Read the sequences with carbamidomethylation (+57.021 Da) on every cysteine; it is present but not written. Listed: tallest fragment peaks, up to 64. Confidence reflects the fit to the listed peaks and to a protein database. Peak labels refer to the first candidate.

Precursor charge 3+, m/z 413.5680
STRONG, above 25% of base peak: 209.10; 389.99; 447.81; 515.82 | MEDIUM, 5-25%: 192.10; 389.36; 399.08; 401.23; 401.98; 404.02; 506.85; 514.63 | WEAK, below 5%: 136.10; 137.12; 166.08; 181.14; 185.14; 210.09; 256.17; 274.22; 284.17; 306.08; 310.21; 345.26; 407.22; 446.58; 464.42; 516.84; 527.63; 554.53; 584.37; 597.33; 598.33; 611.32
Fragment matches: immonium Y = 136.10, a2+ = 181.14, y1+ = 185.14, b2+ = 209.10, b3+ = 345.26, y8+++ = 389.99, y6++ = 447.81, y7++ = 515.82, y8++ = 584.37, y4+ = 611.32
Ranking: {"AHK(+8)PWPYR(+10)R(+10)": "99%"}
Modifications: a heavy SILAC label on K3, a heavy SILAC label on R8 and a heavy SILAC label on R9 | Molecular formula: C39[13C]18H83N9[15N]10O11 | Precursor error: -0.4 ppm | Intensity explained: 70% | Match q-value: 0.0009 | Protein: Interferon-induced GTP-binding protein Mx2 (MX2, P20592) | Protein's organism: Homo sapiens | Precursor neutral mass: 1237.682 Da

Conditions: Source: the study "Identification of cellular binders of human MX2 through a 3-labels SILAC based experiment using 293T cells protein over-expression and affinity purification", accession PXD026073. Taxon: Homo sapiens. Experimental condition: strain: 293T; material: cell lysate; extract: streptavidin affinity purification. Proteolysis: trypsin. Instrument for these spectra: LTQ Orbitrap Velos. Fragment masses are of low resolution, good to about 0.5 m/z.